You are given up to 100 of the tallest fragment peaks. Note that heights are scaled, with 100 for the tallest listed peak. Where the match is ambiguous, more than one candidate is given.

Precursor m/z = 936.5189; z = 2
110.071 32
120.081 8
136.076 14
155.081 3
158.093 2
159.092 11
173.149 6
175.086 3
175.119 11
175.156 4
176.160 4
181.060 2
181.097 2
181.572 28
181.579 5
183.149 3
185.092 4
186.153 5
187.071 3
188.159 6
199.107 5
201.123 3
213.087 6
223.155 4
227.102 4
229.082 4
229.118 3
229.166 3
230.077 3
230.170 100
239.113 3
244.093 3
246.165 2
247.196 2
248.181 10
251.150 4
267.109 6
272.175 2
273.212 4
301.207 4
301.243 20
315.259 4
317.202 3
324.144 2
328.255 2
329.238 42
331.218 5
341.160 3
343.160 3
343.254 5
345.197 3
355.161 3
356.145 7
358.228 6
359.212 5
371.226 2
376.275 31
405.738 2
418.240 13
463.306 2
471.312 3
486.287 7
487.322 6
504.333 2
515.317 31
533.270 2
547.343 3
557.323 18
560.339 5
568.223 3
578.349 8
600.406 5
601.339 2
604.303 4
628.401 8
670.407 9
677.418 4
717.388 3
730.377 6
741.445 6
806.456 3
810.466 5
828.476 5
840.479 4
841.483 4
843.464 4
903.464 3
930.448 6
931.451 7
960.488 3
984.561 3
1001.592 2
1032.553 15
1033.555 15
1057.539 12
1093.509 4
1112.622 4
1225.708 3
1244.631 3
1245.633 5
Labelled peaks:
y1: 376.275
y2: 578.349
y3: 677.418
y4: 806.456
y6: 1032.553
y8: 1244.631
b1: 329.238
b2: 515.317
b3: 628.401
b5: 840.479
y2-H2O: 560.339
a1: 301.243
a2: 487.322
a3: 600.406
int PEE: 356.145
int PDPEE: 568.223
imm W: 159.092
intact tag: 230.170
b5+i: 841.483
y6+i: 1033.555
Suggested sequence: [TMT6plex]-VWIPDPEEVW[Oxidation]K[TMT6plex]
Estimated probability: 90%
Chemical formula: C84[13C]8H136N16[15N]2O23
Calculated mass: 1871.0235 Da
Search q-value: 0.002
Precursor neutral mass: 1871.023 Da
Residues whose order the peaks leave open: P4-D5, P6-E7

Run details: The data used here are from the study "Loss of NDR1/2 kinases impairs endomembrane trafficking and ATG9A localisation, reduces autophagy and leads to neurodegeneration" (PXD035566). Origin (species): Mus musculus. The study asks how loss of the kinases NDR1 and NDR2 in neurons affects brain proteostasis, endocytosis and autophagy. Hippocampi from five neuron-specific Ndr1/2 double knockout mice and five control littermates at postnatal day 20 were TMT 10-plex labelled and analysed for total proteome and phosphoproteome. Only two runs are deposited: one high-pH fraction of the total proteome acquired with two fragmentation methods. Sample conditions: strain: C57BL/6J background; material: hippocampus; time: postnatal day 20; extract: total proteome (phospho-enrichment flow-through), high-pH reversed-phase fraction; tmt mix: 5 control and 5 Ndr1/2 double knockout hippocampi; fraction: high-pH fraction 4. Digestion of the proteins employed trypsin. The peptide ions were fragmented by HCD; the mass spectrometer was Orbitrap Eclipse.